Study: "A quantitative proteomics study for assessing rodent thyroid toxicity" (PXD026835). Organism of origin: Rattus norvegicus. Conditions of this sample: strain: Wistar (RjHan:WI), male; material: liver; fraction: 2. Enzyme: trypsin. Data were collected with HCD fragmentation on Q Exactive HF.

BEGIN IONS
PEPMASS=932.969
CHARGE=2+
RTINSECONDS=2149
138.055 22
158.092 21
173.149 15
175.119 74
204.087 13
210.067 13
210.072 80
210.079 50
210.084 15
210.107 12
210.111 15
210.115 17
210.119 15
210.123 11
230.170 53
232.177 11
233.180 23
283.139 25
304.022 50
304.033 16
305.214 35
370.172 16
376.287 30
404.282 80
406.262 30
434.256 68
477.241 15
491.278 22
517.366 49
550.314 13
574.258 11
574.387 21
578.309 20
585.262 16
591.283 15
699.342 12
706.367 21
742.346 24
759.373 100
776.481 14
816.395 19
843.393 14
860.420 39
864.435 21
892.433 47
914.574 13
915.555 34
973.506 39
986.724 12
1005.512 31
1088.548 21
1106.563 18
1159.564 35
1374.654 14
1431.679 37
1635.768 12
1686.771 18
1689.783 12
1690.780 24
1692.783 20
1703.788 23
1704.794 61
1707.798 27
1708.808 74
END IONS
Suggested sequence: [+304.2071]-EGSQGELTPANSQSR (0.99)
Modifications: a TMTpro tag on the N-terminus | Chemical formula: C69[13C]7H126N22[15N]2O30 | Theoretical neutral mass: 1863.9247 Da | Backbone bonds with an ion: 10 of 14 | Taxon: Rattus norvegicus | Neutral mass: 1863.923 Da
Peak assignments:
158.09  y1-NH3
175.12  y1
283.14  int. PAN
305.21  intact tag
370.17  int. PANS
406.26  a1
434.26  b1
477.24  y4
491.28  b2
550.31  a3
574.26  y5-NH3
578.31  b3
585.26  int. PANSQS
591.28  y5
706.37  b4
742.35  y7-NH3
759.37  y7
843.39  y8-NH3
860.42  y8
864.44  a6
892.43  b6
973.51  y9
1005.51  b7
1088.55  b8-H2O
1106.56  b8
1159.56  y11
1374.65  y13
1431.68  y14